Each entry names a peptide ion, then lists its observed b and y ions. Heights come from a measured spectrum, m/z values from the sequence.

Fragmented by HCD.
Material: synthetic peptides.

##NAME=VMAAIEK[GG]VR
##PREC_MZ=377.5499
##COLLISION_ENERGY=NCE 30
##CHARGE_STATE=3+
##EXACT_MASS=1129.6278
Product m/z intensity   assignment
175.1190    20.0        y1
231.1162    19.0        b2
274.1874    26.0        y2
302.1533    15.0        b3
373.1904    9.0         b4
379.7296    11.0        y5(2+)
415.2481    2.0         y6(2+)
450.7667    2.0         y7(2+)
486.2745    1.0         b5
516.3253    47.0        y3
645.3679    100.0       y4
758.4519    39.0        y5
829.4890    26.0        y6
900.5261    12.0        y7

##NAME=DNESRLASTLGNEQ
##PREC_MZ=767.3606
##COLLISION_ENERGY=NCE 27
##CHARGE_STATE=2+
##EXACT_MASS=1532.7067
Product m/z intensity   assignment
147.0764    85.0        y1
230.0771    15.0        b2
276.1190    36.0        y2
359.1198    7.0         b3
390.1619    17.0        y3
393.6907    2.0         b7(2+)
446.1518    2.0         b4
447.1834    43.0        y4
487.7305    3.0         b9(2+)
544.2725    5.0         b10(2+)
560.2675    31.0        y5
572.7833    5.0         b11(2+)
602.2529    27.0        b5
629.8047    5.0         b12(2+)
652.8257    1.0         y12(2+)
661.3151    15.0        y6
694.3260    55.0        b13(2+)
715.3369    25.0        b6
748.3472    19.0        y7
786.3741    93.0        b7
819.3843    4.0         y8
873.4061    38.0        b8
932.4683    3.0         y9
974.4537    48.0        b9
1087.5378   100.0       b10
1144.5593   34.0        b11
1175.6014   8.0         y11
1258.6022   32.0        b12
1304.6440   2.0         y12
1387.6448   27.0        b13

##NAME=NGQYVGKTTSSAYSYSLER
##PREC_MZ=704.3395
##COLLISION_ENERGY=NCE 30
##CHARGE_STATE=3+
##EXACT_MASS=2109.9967
Product m/z intensity   assignment
175.1190    12.0        y1
304.1616    8.0         y2
334.1741    2.0         y5(2+)
417.2456    11.0        y3
459.2218    3.0         y7(2+)
475.2405    3.0         b9(2+)
504.2776    38.0        y4
518.7565    2.0         b10(2+)
667.3409    48.0        y5
747.3784    12.0        b7
754.3730    100.0       y6
775.3783    6.0         y14(2+)
848.4261    3.0         b8
906.4442    5.0         y16(2+)
917.4363    81.0        y7
988.4734    31.0        y8
1075.5055   26.0        y9
1162.5375   28.0        y10
1194.5750   6.0         b12
1263.5852   18.0        y11
1364.6328   26.0        y12

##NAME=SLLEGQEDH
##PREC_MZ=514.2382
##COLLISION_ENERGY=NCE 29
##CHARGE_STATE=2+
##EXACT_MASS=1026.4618
Product m/z intensity   assignment
156.0768    13.0        y1
201.1234    68.0        b2
271.1037    11.0        y2
314.2074    18.0        b3
400.1463    9.0         y3
414.1801    21.0        y7(2+)
443.2500    3.0         b4
528.2049    2.0         y4
585.2263    84.0        y5
714.2689    79.0        y6
827.3530    100.0       y7

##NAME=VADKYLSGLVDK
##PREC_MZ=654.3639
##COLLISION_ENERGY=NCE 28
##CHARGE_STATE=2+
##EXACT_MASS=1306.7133
Product m/z intensity   assignment
147.1128    38.0        y1
171.1128    28.0        b2
262.1397    81.0        y2
286.1397    23.0        b3
361.2082    28.0        y3
414.2347    24.0        b4
417.7214    2.0         b8(2+)
474.2922    6.0         y4
511.7977    41.0        y9(2+)
531.3137    24.0        y5
569.3112    71.0        y10(2+)
577.2980    34.0        b5
604.8297    75.0        y11(2+)
618.3457    61.0        y6
690.3821    24.0        b6
731.4298    75.0        y7
777.4141    12.0        b7
834.4356    9.0         b8
894.4931    100.0       y8
947.5197    14.0        b9
1022.5881   10.0        y9
1046.5880   10.0        b10
1137.6150   17.0        y10
1161.6150   8.0         b11

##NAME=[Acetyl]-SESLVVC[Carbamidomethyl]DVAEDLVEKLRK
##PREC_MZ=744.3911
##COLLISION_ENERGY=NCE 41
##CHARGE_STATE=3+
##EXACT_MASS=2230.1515
Product m/z intensity   assignment
130.0499    47.0        b1
147.1128    19.0        y1
259.0925    23.0        b2
303.2139    14.0        y2
346.1245    87.0        b3
416.2980    31.0        y3
459.2086    28.0        b4
544.3929    45.0        y4
565.3324    5.0         y9(2+)
600.8510    12.0        y10(2+)
650.3852    14.0        y11(2+)
673.4355    48.0        y5
707.8986    7.0         y12(2+)
772.5040    39.0        y6
787.9140    35.0        y13(2+)
837.4482    24.0        y14(2+)
885.5880    57.0        y7
886.9824    6.0         y15(2+)
1000.6149   53.0        y8
1129.6576   49.0        y9
1200.6947   100.0       y10
1299.7631   25.0        y11
1414.7900   28.0        y12
1574.8207   17.0        y13

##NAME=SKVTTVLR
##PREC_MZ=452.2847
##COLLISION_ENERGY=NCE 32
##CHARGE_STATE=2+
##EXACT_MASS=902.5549
Product m/z intensity   assignment
175.1190    47.0        y1
216.1343    33.0        b2
288.2030    6.0         y2
315.2027    16.0        b3
387.2714    3.0         y3
408.7687    5.0         y7(2+)
416.2504    1.0         b4
488.3191    16.0        y4
589.3668    80.0        y5
688.4352    100.0       y6

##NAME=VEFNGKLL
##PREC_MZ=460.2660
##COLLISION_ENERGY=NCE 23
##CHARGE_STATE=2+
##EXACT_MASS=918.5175
Product m/z intensity   assignment
132.1019    11.0        y1
229.1183    84.0        b2
245.1860    7.0         y2
346.2105    8.0         y6(2+)
373.2809    2.0         y3
376.1867    4.0         b3
394.7187    3.0         b7(2+)
410.7318    1.0         y7(2+)
430.3024    10.0        y4
490.2296    2.0         b4
544.3453    16.0        y5
675.3461    3.0         b6
691.4138    100.0       y6
788.4301    10.0        b7
820.4564    21.0        y7